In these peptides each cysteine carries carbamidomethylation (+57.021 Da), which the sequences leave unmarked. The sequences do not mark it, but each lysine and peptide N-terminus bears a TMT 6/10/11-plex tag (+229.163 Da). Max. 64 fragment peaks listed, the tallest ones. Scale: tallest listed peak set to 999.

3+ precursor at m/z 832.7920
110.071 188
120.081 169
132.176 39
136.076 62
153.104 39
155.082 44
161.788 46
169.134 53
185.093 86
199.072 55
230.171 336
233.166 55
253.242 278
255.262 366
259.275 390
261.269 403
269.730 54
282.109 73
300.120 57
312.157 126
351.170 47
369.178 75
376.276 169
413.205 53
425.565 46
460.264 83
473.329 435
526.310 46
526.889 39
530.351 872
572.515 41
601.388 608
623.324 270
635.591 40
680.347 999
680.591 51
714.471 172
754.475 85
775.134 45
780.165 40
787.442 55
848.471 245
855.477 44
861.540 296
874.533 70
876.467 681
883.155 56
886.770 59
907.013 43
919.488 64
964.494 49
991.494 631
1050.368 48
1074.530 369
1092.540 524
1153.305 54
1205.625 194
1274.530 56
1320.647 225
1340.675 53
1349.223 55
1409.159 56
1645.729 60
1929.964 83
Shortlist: {"ETYGPVDTLDTTLFLAGPK": "99%"}
Formula: C109[13C]8H184N22[15N]2O35 | Calculated monoisotopic mass: 2495.3565 Da | Share of listed intensity explained: 68% | Bonds covered: 14 of 18 | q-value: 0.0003
Ions assigned:
- Imm-F, 120.08
- Imm-Y, 136.08
- internal GP, 155.08
- whole tag, 230.17
- internal PVD, 312.16
- internal GPVD, 369.18
- y1+, 376.28
- internal PVDT, 413.21
- b2+, 460.26
- y2+, 473.33
- y3+, 530.35
- y4+, 601.39
- b3+, 623.32
- b4+, 680.35
- y5+, 714.47
- a6+, 848.47
- y6+, 861.54
- b6+, 876.47
- b7+, 991.49
- b8-H2O+, 1074.53
- b8+, 1092.54
- b9+, 1205.63
- b10+, 1320.65

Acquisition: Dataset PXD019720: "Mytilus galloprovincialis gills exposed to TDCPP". Biological source: Mytilus galloprovincialis. Experimental condition: run type: fraction series; material: gills; mixed conditions: control, solvent control (acetone) and TDCPP 10 µg/L at 7 and 28 days; extract: high pH reversed-phase peptide fraction; fraction: fraction 5. Digestion enzyme: trypsin. Source instrument: LTQ Orbitrap Elite.